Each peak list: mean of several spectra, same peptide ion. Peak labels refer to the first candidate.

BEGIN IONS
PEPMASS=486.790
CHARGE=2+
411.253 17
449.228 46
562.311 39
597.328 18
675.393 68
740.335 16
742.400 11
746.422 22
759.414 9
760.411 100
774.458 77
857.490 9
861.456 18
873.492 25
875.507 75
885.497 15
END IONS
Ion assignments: 449.228 -> y5, 562.311 -> y6, 675.393 -> y7, 774.458 -> y8, 875.507 -> y9, 411.253 -> b4, 857.490 -> y9-H2O
Sequence: PTVLIGTSGK - high, 99%
PTMs: none | Elemental formula: C43H77N11O14 | Calculated monoisotopic mass: 971.5651 Da

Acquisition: The analysed material came from Zea mays. Fragmentation was done with CID.